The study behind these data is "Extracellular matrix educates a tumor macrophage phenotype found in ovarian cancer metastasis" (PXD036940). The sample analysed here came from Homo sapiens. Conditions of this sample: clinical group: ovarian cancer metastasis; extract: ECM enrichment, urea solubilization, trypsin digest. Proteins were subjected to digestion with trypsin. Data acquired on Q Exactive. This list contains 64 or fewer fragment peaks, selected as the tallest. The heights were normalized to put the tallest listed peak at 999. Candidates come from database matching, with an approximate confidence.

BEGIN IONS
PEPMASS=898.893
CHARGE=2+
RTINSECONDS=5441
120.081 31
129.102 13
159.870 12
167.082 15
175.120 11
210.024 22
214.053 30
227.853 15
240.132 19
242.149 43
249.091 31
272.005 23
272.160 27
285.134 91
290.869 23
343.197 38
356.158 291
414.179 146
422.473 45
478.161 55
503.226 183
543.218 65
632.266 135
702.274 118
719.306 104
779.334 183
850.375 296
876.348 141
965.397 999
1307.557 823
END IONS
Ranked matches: {"AGLTM(ox)NDIDAFEFHEA": 0.99}
Mods: oxidation on M5 | Calculated monoisotopic mass: 1795.7723 Da | Bonds covered: 10 of 15 | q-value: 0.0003 | From protein: Trifunctional enzyme subunit beta, mitochondrial (HADHB, P55084) | Precursor neutral mass: 1795.771 Da | Termini: one end was not made by the enzyme
Assigned peaks: 120.081 -> Imm-F, 242.149 -> b3, 249.091 -> int(TM(ox)), 272.160 -> int(GLT), 285.134 -> int(FH), 343.197 -> b4, 356.158 -> y3, 414.179 -> int(EFH), 478.161 -> int(TM(ox)ND), 503.226 -> y4, 543.218 -> int(EFHE), 632.266 -> y5, 702.274 -> b7-17, 719.306 -> b7, 779.334 -> y6, 850.375 -> y7, 965.397 -> y8, 1307.557 -> y11